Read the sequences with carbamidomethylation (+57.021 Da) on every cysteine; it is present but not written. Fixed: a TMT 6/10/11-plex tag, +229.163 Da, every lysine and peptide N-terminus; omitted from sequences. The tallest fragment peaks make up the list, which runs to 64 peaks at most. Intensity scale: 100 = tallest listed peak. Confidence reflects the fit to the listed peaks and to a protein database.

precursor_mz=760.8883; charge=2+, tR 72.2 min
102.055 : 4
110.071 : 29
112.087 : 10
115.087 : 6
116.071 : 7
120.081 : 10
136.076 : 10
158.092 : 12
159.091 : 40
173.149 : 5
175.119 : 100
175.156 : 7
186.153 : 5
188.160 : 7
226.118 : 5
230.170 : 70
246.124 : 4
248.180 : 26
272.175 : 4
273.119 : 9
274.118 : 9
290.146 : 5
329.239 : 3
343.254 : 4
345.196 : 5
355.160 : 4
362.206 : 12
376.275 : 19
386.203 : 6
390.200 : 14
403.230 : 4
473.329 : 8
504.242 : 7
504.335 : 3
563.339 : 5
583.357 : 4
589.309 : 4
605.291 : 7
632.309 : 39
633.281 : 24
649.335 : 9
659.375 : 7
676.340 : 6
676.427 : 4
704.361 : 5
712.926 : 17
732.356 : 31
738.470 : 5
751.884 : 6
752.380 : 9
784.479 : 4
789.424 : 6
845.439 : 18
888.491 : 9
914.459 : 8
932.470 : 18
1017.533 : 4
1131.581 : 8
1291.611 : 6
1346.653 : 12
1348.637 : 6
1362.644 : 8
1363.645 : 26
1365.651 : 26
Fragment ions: 175.119 = y1 | 290.146 = y2 | 403.230 = y3 | 589.309 = y4 | 676.340 = y5 | 789.424 = y6 | 888.491 = y7 | 1017.533 = y8 | 1131.581 = y9 | 390.200 = b1 | 504.242 = b2 | 633.281 = b3 | 732.356 = b4 | 845.439 = b5 | 932.470 = b6 | 1346.653 = b9 | 158.092 = y1-17 | 273.119 = y2-17 | 386.203 = y3-17 | 914.459 = b6-18 | 362.206 = a1 | 605.291 = a3 | 704.361 = a4 | 751.884 = prec-18(2+) | 752.380 = prec-17(2+) | 246.124 = int(SW-28) | 274.118 = int(SW) | 102.055 = imm. E | 112.087 = imm. R-17 | 159.091 = imm. W | 230.170 = intact tag
Proposed sequence: CNEVISWLDR (99%)
Monoisotopic mass: 1519.7656 Da
Backbone bonds with an ion: 9 of 9
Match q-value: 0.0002
From protein: Heat shock protein family A (Hsp70) member 8b (HSPA8, A0A669F0H8)
Order not shown by the fragments: none

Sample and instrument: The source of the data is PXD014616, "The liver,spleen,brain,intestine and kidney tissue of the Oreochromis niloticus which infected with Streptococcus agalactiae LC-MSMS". Taxon: Oreochromis niloticus niloticus. Sample conditions: fraction: 10. Cleavage enzyme: trypsin. Instrument = Q Exactive; fragmentation = HCD.